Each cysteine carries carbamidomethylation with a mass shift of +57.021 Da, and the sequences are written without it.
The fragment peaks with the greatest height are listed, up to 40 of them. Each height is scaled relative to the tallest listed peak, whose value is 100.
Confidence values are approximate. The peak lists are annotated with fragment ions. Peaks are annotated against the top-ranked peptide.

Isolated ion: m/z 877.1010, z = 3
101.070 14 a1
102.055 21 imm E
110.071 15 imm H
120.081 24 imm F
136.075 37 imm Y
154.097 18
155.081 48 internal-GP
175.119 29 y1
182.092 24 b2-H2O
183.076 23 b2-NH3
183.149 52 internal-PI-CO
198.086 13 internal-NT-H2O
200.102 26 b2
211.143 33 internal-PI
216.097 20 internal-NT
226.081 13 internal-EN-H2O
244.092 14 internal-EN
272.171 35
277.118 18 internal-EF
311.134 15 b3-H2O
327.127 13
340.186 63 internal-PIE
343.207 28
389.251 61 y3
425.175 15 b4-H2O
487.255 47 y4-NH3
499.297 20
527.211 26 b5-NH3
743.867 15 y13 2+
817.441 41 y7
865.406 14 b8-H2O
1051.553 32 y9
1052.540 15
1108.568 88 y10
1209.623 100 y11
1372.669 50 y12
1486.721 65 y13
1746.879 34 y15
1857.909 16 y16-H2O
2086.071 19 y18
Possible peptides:
  QAENTPIEFINYTGPHAEIDTLR, 99%
Chemical formula: C116H177N31O39
Theoretical neutral mass: 2628.2820 Da
Error: -0.3 ppm
Bond coverage: 11 of 22
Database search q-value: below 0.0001
Measured neutral mass: 2628.281 Da
Order taken from the database: Q1-A2, E3-T5, P6-E8, F9-I10, P15-H16, A17-D20, T21-L22

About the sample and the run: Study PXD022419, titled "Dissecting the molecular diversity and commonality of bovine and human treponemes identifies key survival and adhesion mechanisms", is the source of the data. Sample details: material: cell pellet. The proteins had been digested by trypsin. MS/MS acquired on Q Exactive.